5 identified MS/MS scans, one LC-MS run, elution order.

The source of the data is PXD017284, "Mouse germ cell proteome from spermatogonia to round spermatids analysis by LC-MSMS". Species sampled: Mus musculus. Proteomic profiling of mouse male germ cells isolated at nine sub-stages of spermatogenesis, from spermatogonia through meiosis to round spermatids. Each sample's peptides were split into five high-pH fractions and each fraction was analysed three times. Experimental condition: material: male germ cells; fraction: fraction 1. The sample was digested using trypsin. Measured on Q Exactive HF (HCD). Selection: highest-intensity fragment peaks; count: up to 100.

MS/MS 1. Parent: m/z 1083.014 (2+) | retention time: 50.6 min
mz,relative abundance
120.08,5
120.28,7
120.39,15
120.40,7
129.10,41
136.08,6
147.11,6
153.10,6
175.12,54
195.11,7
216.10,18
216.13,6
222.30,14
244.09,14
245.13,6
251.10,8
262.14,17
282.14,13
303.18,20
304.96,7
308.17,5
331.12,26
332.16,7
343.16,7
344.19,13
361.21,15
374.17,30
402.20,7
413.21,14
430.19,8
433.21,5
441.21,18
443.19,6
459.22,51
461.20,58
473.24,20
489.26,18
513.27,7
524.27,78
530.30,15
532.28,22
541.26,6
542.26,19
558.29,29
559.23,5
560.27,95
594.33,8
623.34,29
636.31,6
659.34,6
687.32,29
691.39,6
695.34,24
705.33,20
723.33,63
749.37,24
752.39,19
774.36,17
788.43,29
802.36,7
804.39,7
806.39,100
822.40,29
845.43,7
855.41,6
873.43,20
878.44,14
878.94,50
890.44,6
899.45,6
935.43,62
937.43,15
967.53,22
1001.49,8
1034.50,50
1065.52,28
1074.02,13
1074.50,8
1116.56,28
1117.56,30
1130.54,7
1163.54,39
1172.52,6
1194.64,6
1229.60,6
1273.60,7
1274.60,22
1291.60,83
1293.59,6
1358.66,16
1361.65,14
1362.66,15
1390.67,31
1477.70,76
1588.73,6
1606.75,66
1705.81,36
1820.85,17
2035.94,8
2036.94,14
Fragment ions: 806.39 is y6, 1291.60 is y10, 1477.70 is y12, 1606.75 is y13, 935.43 is y7, 175.12 is y1, 459.22 is b4, 1034.50 is y8, 1163.54 is y9, 1705.81 is y14, 1390.67 is y11, 558.29 is b5, 687.32 is b6, 331.12 is internal-SQD, 749.37 is y5, 1274.60 is y10-18 M+1, 873.43 is b8, 303.18 is y2, 542.26 is b5-17 M+1, 441.21 is b4-18, 216.10 is internal-SQ, 489.26 is y3, 774.36 is b7, 1820.85 is y15, 1358.66 is b12, 530.30 is a5, 244.09 is internal-QD, 2036.94 is y17 M+1, 344.19 is b3, 430.19 is internal-SQDV, 2035.94 is y17, 1001.49 is b9, 1273.60 is y10-18, 343.16 is internal-QDV, 1130.54 is b10, 845.43 is a8, 855.41 is b8-18, 1588.73 is y13-18, 659.34 is a6, 1229.60 is b11, 136.08 is Y immonium, 216.13 is b2, 541.26 is b5-17
Putative IDs:
- KSQDVESVQEVEGPYWQR with an M+1 precursor, almost certain
Theoretical neutral mass: 2163.0233 Da | Backbone bonds with an ion: 16 of 17 | Protein: HEAT repeat-containing protein 1 (Heatr1, G3X9B1) | Organism: Mus musculus

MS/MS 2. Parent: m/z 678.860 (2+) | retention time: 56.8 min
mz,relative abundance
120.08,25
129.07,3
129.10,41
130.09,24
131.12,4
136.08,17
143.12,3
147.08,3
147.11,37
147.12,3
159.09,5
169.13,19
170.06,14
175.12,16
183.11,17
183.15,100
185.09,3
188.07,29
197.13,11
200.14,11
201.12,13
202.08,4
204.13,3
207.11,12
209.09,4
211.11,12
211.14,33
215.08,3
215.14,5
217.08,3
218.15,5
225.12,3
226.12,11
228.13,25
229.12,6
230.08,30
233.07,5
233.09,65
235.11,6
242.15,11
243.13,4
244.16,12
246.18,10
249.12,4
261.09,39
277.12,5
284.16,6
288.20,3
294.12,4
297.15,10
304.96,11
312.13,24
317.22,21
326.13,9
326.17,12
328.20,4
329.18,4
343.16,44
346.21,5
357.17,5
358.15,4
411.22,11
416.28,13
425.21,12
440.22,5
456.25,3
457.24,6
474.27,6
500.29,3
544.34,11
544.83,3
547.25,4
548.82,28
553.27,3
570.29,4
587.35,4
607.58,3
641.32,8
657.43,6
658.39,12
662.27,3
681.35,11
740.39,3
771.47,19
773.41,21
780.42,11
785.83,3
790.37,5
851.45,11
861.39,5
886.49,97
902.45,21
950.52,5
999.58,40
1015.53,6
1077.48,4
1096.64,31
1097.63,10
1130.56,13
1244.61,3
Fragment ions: 886.49 is y8, 233.09 is a2, 343.16 is internal-LN[+0.9840]N, 129.10 is y1-18, 999.58 is y9, 261.09 is b2, 147.11 is y1, 1096.64 is y10, 548.82 is y10^2, 130.09 is y1-17, 317.22 is y3, 771.47 is y7, 416.28 is y4, 326.17 is internal-PLN[+0.9840], 681.35 is internal-PLN[+0.9840]NLQ, 544.34 is y5, 246.18 is y2, 657.43 is y6, 440.22 is internal-PLN[+0.9840]N, 500.29 is y9^2
Putative IDs:
- MEPLN[+0.9840]NLQVAVK, almost certain
Theoretical neutral mass: 1355.7119 Da | Backbone bonds with an ion: 10 of 11

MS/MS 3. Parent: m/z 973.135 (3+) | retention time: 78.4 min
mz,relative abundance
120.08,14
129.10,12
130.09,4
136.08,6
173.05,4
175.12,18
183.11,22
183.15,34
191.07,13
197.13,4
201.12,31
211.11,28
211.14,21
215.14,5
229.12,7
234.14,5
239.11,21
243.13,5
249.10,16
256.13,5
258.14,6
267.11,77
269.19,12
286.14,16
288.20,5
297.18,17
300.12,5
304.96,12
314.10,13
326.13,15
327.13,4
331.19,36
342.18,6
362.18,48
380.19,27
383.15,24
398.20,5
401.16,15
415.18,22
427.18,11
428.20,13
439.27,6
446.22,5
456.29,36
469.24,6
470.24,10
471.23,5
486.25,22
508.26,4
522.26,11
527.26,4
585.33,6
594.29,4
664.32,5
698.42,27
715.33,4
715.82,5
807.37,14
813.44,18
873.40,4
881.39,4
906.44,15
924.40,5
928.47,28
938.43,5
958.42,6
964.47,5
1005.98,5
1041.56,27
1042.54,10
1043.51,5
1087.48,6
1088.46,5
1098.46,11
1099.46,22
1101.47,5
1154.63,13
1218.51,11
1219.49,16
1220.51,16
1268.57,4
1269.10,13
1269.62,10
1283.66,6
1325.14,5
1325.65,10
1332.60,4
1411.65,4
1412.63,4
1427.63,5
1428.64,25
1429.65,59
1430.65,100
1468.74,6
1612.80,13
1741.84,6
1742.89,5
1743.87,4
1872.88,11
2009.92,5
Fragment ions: 1430.65 is b13-17, 267.11 is b2, 1429.65 is b13-18, 362.18 is b3-18, 456.29 is y4, 183.15 is internal-LP-28, 201.12 is internal-LD-28, 928.47 is y8, 698.42 is y6, 1041.56 is y9, 380.19 is b3, 211.14 is internal-LP, 239.11 is a2, 175.12 is y1, 813.44 is y7, 249.10 is b2-18, 906.44 is b8, 807.37 is b7, 428.20 is internal-PMQA, 1612.80 is y15, 1154.63 is y10, 522.26 is b9^2, 1872.88 is y17, 1325.65 is y24^2 M+1, 229.12 is internal-LD, 1741.84 is y16, 1468.74 is y13, 439.27 is y4-17, 585.33 is y5, 1283.66 is y11, 342.18 is internal-LPM, 664.32 is internal-PMQAVH, 715.82 is b13-17^2, 243.13 is internal-EL, 215.14 is internal-EL-28, 2009.92 is y18, 1325.14 is y24^2, 1043.51 is b9, 288.20 is y2, 881.39 is b16^2, 715.33 is b13-18^2, 527.26 is internal-PMQAV
Putative IDs:
- HELPMQAVHMEGSGQELLDDLEPALR with an M+2 precursor, almost certain
Theoretical neutral mass: 2914.3953 Da | Backbone bonds with an ion: 18 of 25 | Protein: HAUS augmin-like complex subunit 8 (Haus8, Q99L00) | Organism: Mus musculus

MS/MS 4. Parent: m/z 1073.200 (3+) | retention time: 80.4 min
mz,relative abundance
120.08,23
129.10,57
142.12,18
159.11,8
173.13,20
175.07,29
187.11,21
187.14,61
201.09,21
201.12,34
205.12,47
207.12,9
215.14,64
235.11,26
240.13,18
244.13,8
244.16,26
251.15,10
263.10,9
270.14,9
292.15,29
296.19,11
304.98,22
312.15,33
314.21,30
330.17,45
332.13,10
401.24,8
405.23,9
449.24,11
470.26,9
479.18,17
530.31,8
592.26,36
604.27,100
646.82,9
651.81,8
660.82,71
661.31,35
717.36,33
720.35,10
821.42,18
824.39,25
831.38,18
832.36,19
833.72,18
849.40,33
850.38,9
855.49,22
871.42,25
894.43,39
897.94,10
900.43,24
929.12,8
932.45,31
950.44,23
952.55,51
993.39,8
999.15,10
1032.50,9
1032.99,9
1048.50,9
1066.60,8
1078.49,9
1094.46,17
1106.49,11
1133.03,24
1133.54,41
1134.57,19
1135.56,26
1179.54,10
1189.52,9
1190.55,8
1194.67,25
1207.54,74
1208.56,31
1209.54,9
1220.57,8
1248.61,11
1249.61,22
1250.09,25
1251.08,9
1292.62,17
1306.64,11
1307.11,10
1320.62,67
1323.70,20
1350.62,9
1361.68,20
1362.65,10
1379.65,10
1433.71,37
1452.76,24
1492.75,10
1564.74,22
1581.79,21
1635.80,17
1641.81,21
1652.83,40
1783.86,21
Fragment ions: 604.27 is b10^2, 1207.54 is b10, 660.82 is b11^2, 1320.62 is b11, 215.14 is b2, 187.14 is a2, 952.55 is y9, 205.12 is y2, 330.17 is b3, 1133.54 is b19^2 M+1, 1652.83 is y15, 1433.71 is b12, 592.26 is b5, 201.12 is internal-LS, 717.36 is b12^2, 849.40 is b7, 312.15 is b3-18, 932.45 is b8-18, 314.21 is internal-LSI, 292.15 is y3, 175.07 is internal-SS, 1194.67 is y11, 1250.09 is b21^2, 1133.03 is b19^2, 1452.76 is y13, 120.08 is F immonium, 950.44 is b8, 1564.74 is b13, 855.49 is y8, 1783.86 is y16, 1581.79 is y14, 187.11 is y2-18, 201.09 is internal-AE, 173.13 is internal-LS-28, 1361.68 is y24-18^2, 1323.70 is y12, 832.36 is b7-17, 831.38 is b7-18, 479.18 is internal-TDFD, 1635.80 is b14, 1292.62 is a11, 1306.64 is b22^2, 296.19 is internal-LSI-18, 251.15 is internal-HL, 332.13 is internal-MAE, 720.35 is b6, 1179.54 is a10, 1492.75 is y26-18^2, 1078.49 is b9, 263.10 is internal-DF, 405.23 is y4, 1189.52 is b10-18, 401.24 is internal-SILS, 651.81 is b11-18^2, 1066.60 is y10
Putative IDs:
- ITDFDKETQELLMAEEEKNPHLSILSSV with an M+1 precursor, almost certain
Theoretical neutral mass: 3215.5908 Da | Backbone bonds with an ion: 23 of 27 | Protein: NACHT, LRR and PYD domains-containing protein 4C (Nlrp4c, Q3TKR3) | Organism: Mus musculus

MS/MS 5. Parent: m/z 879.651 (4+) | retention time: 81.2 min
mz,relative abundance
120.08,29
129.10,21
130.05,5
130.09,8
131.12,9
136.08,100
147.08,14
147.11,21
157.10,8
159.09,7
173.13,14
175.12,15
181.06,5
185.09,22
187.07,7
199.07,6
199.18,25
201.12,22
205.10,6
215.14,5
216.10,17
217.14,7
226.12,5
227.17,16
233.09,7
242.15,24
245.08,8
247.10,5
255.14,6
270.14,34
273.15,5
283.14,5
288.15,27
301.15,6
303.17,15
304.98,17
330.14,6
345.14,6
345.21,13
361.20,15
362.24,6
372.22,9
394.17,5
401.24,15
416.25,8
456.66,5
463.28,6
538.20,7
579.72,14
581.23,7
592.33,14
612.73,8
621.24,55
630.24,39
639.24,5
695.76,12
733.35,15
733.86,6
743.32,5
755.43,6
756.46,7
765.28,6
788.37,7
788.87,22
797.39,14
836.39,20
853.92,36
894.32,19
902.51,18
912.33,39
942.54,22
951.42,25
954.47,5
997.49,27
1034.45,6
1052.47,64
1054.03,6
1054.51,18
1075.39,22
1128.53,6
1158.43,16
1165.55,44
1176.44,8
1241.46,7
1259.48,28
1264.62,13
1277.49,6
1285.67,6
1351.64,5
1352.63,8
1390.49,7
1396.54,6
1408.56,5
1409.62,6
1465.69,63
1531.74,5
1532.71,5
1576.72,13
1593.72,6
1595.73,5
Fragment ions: 136.08 is Y immonium, 1052.47 is y9, 1465.69 is y14, 1165.55 is y10, 630.24 is b11-18^2, 912.33 is b8, 853.92 is y16^2, 1259.48 is b11-18, 288.15 is y5-17^2, 997.49 is y19^2, 199.18 is internal-IL-28, 951.42 is y8, 242.15 is internal-LQ, 788.87 is y15-17^2, 201.12 is internal-LS, 1075.39 is b9, 129.10 is y1-18, 147.11 is y1, 836.39 is y7, 894.32 is b8-18, 1158.43 is b10-18, 227.17 is internal-IL, 401.24 is internal-LSSI, 733.35 is y14^2, 579.72 is b10-18^2, 592.33 is y5, 797.39 is y15^2, 173.13 is internal-LS-28, 1264.62 is y11, 345.21 is y3-17, 1576.72 is y15-17, 695.76 is b12-18^2, 1176.44 is b10, 130.09 is y1-17, 245.08 is internal-DE, 788.37 is y15-18^2, 538.20 is b9^2, 233.09 is internal-TM, 1390.49 is b12-18, 581.23 is b5, 301.15 is internal-GGSV, 463.28 is y4, 1034.45 is y9-18, 205.10 is internal-TM-28, 765.28 is b7-18, 1054.03 is y20^2, 330.14 is internal-QGGS, 345.14 is a3, 362.24 is y3, 1277.49 is b11, 456.66 is b8^2, 215.14 is internal-IT, 639.24 is b11^2, 1351.64 is y12
Putative IDs:
- EQDHASDEYTTMLSSILQGGSVITDEDETSKK with an M+1 precursor, almost certain
Theoretical neutral mass: 3513.5941 Da | Backbone bonds with an ion: 20 of 31 | Protein: DNA polymerase epsilon catalytic subunit A (Pole, Q9WVF7) | Organism: Mus musculus